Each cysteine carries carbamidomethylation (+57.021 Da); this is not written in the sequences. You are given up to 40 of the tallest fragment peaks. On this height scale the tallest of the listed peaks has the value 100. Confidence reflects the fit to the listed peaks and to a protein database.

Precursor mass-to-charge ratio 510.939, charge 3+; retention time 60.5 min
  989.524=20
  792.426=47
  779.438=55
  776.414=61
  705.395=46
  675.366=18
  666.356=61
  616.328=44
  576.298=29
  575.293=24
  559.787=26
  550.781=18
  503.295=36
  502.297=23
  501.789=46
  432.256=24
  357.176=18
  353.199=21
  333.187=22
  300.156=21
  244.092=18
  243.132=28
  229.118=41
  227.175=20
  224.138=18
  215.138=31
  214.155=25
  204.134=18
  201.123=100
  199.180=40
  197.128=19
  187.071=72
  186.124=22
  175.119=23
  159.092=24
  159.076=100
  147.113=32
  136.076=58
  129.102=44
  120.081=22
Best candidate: N(+0.98)ALLENVTLDKDGK (98%)
Modifications: deamidation on N1; Theoretical neutral mass: 1529.7937 Da; Backbone bonds with an ion: 8 of 13; Measured neutral mass: 1529.795 Da; Residues the ladder does not order: N1-A2, N6-V7, L9-D12
Labelled peaks:
| m/z | ion |
|---|---|
| 147.113 | y1+ |
| 204.134 | y2+ |
| 675.366 | y6+ |
| 776.414 | y7+ |
| 989.524 | y9+ |
| 559.787 | y10++ |
| 616.328 | y11++ |
| 187.071 | b2+ |
| 300.156 | b3+ |
| 129.102 | y1-H2O+ |
| 186.124 | y2-H2O+ |
| 550.781 | y10-H2O++ |
| 159.076 | a2+ |
| 357.176 | internal LEN |

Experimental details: The enzyme used for digestion was trypsin.